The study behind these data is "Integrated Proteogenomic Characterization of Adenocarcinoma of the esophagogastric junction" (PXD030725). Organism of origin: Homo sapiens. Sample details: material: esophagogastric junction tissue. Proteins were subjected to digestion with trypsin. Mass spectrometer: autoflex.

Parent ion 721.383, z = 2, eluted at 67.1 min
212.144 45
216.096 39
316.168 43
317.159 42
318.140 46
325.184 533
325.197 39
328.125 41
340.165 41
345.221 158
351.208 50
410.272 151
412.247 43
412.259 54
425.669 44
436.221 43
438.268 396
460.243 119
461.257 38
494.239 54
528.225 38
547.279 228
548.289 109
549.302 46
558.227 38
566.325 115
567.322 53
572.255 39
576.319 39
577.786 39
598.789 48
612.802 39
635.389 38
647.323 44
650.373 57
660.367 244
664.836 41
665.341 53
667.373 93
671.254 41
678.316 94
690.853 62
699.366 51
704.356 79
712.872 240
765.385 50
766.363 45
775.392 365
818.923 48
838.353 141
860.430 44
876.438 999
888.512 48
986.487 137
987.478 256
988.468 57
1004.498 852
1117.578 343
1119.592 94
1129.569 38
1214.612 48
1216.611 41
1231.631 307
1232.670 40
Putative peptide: [+26.0157]-IANLQTDLSDGLR - 0.85; or something unlisted - 0.15
Modified residues: an acetaldehyde adduct on the N-terminus | Intensity explained: 72% | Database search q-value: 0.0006 | From protein: Filamin-A (FLNA, P21333) | Protein positions: 64-76 | Neutral mass: 1440.751 Da | Order not shown by the fragments: I1-A2, G11-R13
Fragment matches: 325.184 = b3, 345.221 = y3, 410.272 = a4, 438.268 = b4, 460.243 = y4, 494.239 = y9-NH3^2, 547.279 = y5, 549.302 = b5-NH3, 566.325 = b5, 660.367 = y6, 667.373 = b6, 712.872 = precursor-NH3^2, 765.385 = b7-NH3, 775.392 = y7, 876.438 = y8, 986.487 = y9-H2O, 987.478 = y9-NH3, 1004.498 = y9, 1117.578 = y10, 1214.612 = y11-NH3, 1231.631 = y11